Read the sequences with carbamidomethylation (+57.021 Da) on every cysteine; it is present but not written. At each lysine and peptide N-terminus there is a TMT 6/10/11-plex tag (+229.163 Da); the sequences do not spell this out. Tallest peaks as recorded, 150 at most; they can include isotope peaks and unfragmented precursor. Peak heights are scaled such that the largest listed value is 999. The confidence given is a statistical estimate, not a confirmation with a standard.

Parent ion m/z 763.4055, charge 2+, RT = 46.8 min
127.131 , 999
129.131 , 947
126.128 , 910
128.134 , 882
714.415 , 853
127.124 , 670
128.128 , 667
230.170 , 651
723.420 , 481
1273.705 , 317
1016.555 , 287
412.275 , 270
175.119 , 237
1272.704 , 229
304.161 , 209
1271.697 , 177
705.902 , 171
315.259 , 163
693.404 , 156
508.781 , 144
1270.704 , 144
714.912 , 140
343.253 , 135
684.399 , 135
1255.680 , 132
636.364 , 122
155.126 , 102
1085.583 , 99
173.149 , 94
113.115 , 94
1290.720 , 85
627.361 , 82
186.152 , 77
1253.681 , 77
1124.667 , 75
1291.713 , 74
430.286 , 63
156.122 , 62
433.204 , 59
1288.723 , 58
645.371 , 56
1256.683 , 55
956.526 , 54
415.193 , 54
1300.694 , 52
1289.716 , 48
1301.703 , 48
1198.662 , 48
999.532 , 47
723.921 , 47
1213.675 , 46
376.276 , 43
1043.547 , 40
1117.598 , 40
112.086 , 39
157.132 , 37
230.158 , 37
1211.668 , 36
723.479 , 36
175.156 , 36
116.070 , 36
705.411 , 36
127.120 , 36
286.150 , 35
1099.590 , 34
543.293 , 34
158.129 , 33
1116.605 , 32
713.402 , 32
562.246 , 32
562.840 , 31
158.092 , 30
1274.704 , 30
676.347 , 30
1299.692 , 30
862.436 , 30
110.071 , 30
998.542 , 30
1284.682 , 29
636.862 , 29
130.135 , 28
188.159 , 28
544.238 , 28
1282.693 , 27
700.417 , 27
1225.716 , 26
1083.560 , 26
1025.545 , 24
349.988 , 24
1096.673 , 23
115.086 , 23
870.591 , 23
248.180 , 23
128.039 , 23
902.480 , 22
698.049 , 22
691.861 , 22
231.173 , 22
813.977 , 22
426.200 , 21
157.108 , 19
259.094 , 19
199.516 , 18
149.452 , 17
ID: IS(ph)PKEEER 99%
Chemical formula: C57[13C]8H111N14[15N]2O23P
Protein match: Protein phosphatase 1 regulatory subunit 12A (PPP1R12A, O14974)
Protein positions: 421-428
What each peak is: 127.131 [reporter], 129.131 [reporter], 126.128 [reporter], 128.134 [reporter], 714.415 [parent-H3PO4^2], 127.124 [reporter], 128.128 [reporter], 230.170 [intact tag], 1016.555 [y6], 412.275 [b2-H3PO4], 175.119 [y1], 304.161 [y2], 315.259 [a1], 508.781 [y6^2], 714.912 [parent-H3PO4^2 iso1], 343.253 [b1], 1085.583 [y7-H3PO4], 627.361 [b7-H3PO4^2], 1124.667 [b6-H3PO4], 433.204 [y3], 415.193 [y3-H2O], 999.532 [y6-NH3], 112.086 [imm(R-NH3)], 127.120 [reporter], 286.150 [y2-H2O], 543.293 [y7-H3PO4^2], 713.402 [int PKEE], 562.246 [y4], 562.840 [b6-H3PO4^2], 158.092 [y1-NH3], 676.347 [b7^2], 998.542 [y6-H2O], 130.135 [reporter], 544.238 [y4-H2O], 902.480 [y5-NH3], 231.173 [intact tag iso1], 157.108 [y1-H2O]

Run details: organism=Homo sapiens. The sample: material: biliary tract cancer cells; strain: KKU-100; time: 15 min; extract: Fe(III)-IMAC phosphopeptide enrichment. The proteins had been digested by trypsin. Instrument of acquisition: Q Exactive.